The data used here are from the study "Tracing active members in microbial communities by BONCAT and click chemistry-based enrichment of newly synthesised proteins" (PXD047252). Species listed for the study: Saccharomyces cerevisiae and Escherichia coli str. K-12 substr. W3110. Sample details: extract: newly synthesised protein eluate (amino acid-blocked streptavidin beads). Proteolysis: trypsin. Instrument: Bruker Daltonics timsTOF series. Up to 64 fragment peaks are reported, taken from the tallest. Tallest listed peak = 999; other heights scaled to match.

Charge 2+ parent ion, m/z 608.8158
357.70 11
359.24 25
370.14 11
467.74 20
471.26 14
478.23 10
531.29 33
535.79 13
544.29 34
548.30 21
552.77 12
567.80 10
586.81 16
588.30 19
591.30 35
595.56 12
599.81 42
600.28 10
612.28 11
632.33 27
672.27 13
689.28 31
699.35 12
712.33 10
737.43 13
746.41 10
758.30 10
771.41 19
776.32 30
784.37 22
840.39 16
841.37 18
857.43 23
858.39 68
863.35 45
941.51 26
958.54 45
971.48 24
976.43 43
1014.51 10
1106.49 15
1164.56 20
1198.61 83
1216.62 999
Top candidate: EEGIRTGDLAR, very strong, 99%
Mods: none; Elemental formula: C49H85N17O19; Precursor mass error: -3.1 ppm; Matched intensity: 70%; Cleavages seen: 6 of 10; Protein match: 3-isopropylmalate dehydrogenase (leuB, Q8X9Z9); Residues: 331-341
Peak assignments: 359.24 -> y3, 531.29 -> y5, 632.33 -> y6, 958.54 -> y9, 544.29 -> y10++, 858.39 -> b8, 971.48 -> b9, 771.41 -> y7-NH3, 941.51 -> y9-NH3, 471.26 -> y9-NH3++, 535.79 -> y10-NH3++, 840.39 -> b8-H2O, 841.37 -> b8-NH3, 599.81 -> p-H2O++, 1216.62 -> p